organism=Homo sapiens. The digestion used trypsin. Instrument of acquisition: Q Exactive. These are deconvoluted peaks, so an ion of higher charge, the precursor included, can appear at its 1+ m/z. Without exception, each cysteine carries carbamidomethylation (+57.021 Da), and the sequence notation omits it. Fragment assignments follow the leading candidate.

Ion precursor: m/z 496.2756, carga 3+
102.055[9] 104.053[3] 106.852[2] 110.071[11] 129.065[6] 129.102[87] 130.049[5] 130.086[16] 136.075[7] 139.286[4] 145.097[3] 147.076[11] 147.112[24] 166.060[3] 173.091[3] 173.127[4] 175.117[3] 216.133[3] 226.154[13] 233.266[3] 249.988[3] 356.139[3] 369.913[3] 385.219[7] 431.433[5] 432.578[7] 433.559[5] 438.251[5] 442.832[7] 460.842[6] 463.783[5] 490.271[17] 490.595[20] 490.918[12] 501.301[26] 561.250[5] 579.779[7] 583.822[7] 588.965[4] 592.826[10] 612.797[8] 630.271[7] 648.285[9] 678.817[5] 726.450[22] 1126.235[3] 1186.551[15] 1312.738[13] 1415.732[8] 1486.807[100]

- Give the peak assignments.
  102.06 Imm-E, 129.10 y1-18, 130.09 y1-17, 147.08 a2, 147.11 y1, 438.25 y11^3+, 463.78 y8^2+, 490.27 prec-18^3+, 490.60 prec-17^3+, 501.30 y4, 561.25 b5, 583.82 y10-18^2+, 592.83 y10^2+, 630.27 b6-18, 648.29 b6, 726.45 y6, 1312.74 y11, 1486.81 prec

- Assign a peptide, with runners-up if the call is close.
  SSKEESLPKPKEK
Confidence: 99%
Other possibilities: none found